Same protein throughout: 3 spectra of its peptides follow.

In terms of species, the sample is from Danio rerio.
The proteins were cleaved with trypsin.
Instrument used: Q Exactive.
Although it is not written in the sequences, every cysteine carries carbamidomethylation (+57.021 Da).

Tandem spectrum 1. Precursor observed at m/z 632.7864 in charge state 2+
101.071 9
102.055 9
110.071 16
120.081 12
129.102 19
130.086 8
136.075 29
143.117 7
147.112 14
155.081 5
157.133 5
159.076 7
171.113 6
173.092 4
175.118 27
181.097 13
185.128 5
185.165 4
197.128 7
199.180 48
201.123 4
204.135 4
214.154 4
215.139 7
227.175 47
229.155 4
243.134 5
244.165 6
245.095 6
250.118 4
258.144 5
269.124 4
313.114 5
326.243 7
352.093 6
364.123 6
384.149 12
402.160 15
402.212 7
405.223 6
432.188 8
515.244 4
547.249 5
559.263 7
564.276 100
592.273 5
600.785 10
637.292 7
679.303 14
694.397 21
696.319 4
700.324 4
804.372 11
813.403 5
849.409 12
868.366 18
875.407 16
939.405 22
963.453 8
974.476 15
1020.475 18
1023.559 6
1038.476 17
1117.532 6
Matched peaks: 175.118 (y1), 564.276 (y4), 679.303 (y5), 849.409 (y7), 963.453 (y8), 1020.475 (y9), 1117.532 (y10), 559.263 (y10++), 245.095 (b2), 547.249 (y4-NH3), 181.097 (b2-CH4SO), 637.292 (b7-CH4SO), 600.785 (prec-CH4SO++), 269.124 (internal PGN), 102.055 (Imm-E), 136.075 (Imm-Y)
Interpretation: M[Oxidation]PGNGLDPYER
How sure: very strong
Further peaks fit a co-eluting peptide: ILVAGDTM[Oxidation]DSVK/2 at m/z 632.83, with 147.112 (y1), 227.175 (b2), 326.243 (b3), 696.319 (y6), 868.366 (y8), 939.405 (y9), 1038.476 (y10)

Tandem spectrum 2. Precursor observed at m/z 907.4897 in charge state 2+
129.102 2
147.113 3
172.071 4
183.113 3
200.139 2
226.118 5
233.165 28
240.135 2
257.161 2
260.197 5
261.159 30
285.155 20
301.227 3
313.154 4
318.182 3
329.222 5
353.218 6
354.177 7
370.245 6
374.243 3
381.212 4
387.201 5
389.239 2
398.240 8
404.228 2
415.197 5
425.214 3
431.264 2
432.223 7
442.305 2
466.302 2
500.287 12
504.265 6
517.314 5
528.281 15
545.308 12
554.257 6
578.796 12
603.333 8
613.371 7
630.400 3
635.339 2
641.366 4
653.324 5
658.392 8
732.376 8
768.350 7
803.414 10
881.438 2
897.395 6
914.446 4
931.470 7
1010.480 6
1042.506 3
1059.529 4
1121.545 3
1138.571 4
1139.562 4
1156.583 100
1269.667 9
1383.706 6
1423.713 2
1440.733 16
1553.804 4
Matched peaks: 147.113 (y1), 260.197 (y2), 389.239 (y3), 504.265 (y4), 603.333 (y5), 732.376 (y6), 803.414 (y7), 931.470 (y8), 1059.529 (y9), 1156.583 (y10), 578.796 (y10++), 1269.667 (y11), 635.339 (y11++), 1383.706 (y12), 1440.733 (y13), 1553.804 (y14), 261.159 (b2), 374.243 (b3), 431.264 (b4), 545.308 (b5), 658.392 (b6), 129.102 (y1-H2O), 914.446 (y8-NH3), 1042.506 (y9-NH3), 1138.571 (y10-H2O), 1139.562 (y10-NH3), 1423.713 (y13-NH3), 528.281 (b5-NH3), 641.366 (b6-NH3), 233.165 (a2), 517.314 (a5), 630.400 (a6), 172.071 (internal GN), 226.118 (internal PQ), 285.155 (internal IGN), 318.182 (internal FIG), 354.177 (internal PQQ), 398.240 (internal IGNL), 425.214 (internal PQQA), 432.223 (internal FIGN), 554.257 (internal PQQAE), 653.324 (internal PQQAEV)
Interpretation: IFIGNLPQQAEVDELK
How sure: very strong

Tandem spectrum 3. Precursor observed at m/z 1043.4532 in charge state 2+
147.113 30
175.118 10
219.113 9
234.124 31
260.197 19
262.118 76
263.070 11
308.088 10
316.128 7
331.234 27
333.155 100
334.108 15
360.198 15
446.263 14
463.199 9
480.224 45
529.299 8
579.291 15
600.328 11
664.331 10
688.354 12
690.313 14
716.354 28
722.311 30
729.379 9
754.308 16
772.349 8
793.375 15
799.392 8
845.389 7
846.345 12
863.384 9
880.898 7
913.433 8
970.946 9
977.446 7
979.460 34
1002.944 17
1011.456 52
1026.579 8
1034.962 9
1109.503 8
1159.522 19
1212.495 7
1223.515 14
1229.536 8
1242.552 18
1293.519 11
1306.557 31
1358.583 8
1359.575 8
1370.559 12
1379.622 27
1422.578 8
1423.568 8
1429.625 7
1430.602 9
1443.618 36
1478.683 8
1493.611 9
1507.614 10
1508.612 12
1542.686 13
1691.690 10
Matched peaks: 147.113 (y1), 260.197 (y2), 331.234 (y3), 446.263 (y4), 664.331 (y6), 793.375 (y7), 1223.515 (y11), 1370.559 (y12), 1507.614 (y13), 754.308 (y13++), 262.118 (b2), 333.155 (b3), 480.224 (b4), 579.291 (b5), 716.354 (b6), 863.384 (b7), 1293.519 (b11), 1422.578 (b12), 1493.611 (b13), 529.299 (y5-CH4SO), 729.379 (y7-CH4SO), 1159.522 (y11-CH4SO), 1306.557 (y12-CH4SO), 1443.618 (y13-CH4SO), 722.311 (y13-CH4SO++), 1542.686 (y14-CH4SO), 316.128 (b3-NH3), 463.199 (b4-NH3), 799.392 (b7-CH4SO), 913.433 (b8-CH4SO), 1229.536 (b11-CH4SO), 1358.583 (b12-CH4SO), 234.124 (a2), 688.354 (a6), 1011.456 (prec-CH4SO++), 219.113 (internal FA), 263.070 (internal M[Oxidation]D), 334.108 (internal AM[Oxidation]D), 1359.575 (b12-CH4SO isotope), 1508.612 (y13 isotope)
Interpretation: NFAFVHM[Oxidation]NNSDEAM[Oxidation]DAIK
How sure: very strong

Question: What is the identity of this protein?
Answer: RNA-binding motif protein 4.3 (rbm4.3, Q6NXC1).

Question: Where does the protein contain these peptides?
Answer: IFIGNLPQQAEVDELK (4-19), NFAFVHMNNSDEAMDAIK (111-128), MPGNGLDPYER (257-267).

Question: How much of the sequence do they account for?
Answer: 45 out of 341 residues (13%).